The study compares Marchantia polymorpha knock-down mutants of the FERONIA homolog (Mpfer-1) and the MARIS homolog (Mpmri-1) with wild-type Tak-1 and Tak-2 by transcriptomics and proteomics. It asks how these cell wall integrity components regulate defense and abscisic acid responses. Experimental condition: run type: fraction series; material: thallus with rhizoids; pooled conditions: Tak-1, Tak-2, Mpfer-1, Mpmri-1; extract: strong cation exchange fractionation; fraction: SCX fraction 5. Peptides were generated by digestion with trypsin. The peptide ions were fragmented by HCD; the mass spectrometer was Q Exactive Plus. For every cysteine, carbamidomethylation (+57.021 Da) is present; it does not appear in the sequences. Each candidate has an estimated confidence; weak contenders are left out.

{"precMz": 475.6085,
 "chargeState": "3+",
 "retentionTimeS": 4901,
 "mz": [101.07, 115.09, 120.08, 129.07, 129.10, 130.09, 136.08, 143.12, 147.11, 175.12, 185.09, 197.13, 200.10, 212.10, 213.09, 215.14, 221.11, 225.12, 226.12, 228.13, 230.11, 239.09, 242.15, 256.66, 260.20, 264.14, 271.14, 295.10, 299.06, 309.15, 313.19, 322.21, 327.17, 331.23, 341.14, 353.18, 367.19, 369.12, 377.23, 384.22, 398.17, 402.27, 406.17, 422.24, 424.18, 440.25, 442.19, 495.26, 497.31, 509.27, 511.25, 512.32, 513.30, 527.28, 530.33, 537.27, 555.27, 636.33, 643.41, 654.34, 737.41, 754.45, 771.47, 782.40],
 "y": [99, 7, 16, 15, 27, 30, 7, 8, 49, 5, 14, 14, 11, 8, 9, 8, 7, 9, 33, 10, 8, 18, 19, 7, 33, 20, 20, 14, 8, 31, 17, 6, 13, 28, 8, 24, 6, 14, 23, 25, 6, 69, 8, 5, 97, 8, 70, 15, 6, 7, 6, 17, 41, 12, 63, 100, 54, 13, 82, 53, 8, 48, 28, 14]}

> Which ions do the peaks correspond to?
147.11 = y1 +K; 260.20 = y2 +L; 331.23 = y3 +A; 402.27 = y4 +A; 530.33 = y5 +Q; 643.41 = y6 +L; 322.21 = y6++; 771.47 = y7 +Q; 213.09 = b2 +DP; 341.14 = b3 +Q; 442.19 = b4 +T; 555.27 = b5 +I; 654.34 = b6 +V; 782.40 = b7 +Q; 129.10 = y1-H2O; 130.09 = y1-NH3; 513.30 = y5-NH3; 754.45 = y7-NH3; 424.18 = b4-H2O; 537.27 = b5-H2O; 636.33 = b6-H2O; 185.09 = a2; 527.28 = a5; 197.13 = TI-H2O internal; 200.10 = QA internal; 212.10 = QT-H2O internal; 215.14 = TI internal; 226.12 = PQ internal; 228.13 = VQ internal; 230.11 = QT internal; 242.15 = QL internal; 271.14 = QAA internal; 309.15 = PQT-H2O internal; 313.19 = LQA internal; 327.17 = PQT internal; 384.22 = LQAA internal; 440.25 = PQTI internal; 101.07 = Imm-Q

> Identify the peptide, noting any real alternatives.
DPQTIVQLQAALK, probability 99%

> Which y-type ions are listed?
y1, y2, y3, y4, y5, y6 and y7.